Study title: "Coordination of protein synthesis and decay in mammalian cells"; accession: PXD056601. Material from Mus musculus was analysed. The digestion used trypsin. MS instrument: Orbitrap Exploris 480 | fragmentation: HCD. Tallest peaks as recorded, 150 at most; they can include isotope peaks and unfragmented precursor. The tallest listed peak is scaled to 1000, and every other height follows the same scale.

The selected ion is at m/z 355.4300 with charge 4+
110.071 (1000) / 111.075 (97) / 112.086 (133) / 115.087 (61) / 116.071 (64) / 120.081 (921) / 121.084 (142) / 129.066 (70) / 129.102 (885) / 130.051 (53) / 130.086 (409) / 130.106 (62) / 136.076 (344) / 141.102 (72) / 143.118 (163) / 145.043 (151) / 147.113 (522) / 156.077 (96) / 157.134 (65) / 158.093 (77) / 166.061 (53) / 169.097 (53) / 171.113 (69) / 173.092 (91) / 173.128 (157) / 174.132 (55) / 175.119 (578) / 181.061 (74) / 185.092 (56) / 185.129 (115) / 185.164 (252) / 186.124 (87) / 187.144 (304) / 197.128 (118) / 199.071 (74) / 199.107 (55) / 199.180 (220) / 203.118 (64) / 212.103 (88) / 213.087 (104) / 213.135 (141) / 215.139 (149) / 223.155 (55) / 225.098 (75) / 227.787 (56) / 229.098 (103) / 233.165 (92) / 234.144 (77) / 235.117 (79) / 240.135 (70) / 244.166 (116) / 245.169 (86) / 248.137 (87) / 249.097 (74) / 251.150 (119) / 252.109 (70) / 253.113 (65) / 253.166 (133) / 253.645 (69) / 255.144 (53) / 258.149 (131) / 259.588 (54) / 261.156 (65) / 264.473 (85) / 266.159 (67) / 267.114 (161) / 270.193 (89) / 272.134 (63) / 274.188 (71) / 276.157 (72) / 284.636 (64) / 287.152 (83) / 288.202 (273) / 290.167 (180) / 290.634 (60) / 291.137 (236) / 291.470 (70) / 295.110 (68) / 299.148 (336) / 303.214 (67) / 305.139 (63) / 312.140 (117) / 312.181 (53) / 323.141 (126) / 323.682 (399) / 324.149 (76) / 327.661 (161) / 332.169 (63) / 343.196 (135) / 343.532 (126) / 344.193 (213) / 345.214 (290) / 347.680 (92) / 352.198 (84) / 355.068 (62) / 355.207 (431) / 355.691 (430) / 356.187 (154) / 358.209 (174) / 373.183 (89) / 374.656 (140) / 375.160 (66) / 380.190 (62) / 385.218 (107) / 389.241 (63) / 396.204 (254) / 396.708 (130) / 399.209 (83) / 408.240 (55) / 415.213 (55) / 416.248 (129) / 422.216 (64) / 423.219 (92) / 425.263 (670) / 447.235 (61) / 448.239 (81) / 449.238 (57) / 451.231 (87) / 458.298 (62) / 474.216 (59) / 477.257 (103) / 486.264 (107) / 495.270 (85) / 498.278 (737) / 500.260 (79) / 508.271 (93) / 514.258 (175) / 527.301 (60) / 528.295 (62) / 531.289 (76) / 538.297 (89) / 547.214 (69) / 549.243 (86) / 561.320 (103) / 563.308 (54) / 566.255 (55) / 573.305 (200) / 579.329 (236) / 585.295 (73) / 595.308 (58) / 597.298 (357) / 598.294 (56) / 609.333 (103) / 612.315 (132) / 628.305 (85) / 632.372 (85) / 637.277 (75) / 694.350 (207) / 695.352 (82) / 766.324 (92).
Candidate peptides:
* LRDENPDFREK - 0.99
Backbone bonds with an ion: 8 of 10; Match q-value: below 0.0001; Taxon: Mus musculus; Stretches of unproven order: L1-R2, F8-R9
What each peak is: 120.081 is imm. F, 129.102 is y1-H2O, 147.113 is y1, 130.086 is y1-NH3, 396.204 is y6^2+, 579.329 is y4, 694.350 is y5, 290.167 is y4^2+, 514.258 is b4, 121.084 is imm. F iso1, 253.166 is b2-NH3, 112.086 is imm. R-NH3, 258.149 is y2-H2O, 396.708 is y6^2+ iso1, 486.264 is a4, 385.218 is b3, 561.320 is y4-H2O, 347.680 is y5^2+, 270.193 is b2, 628.305 is b5, 264.473 is y6^3+, 695.352 is y5 iso1, 276.157 is y2, 130.106 is y1-H2O iso1, 566.255 is y9-H2O^2+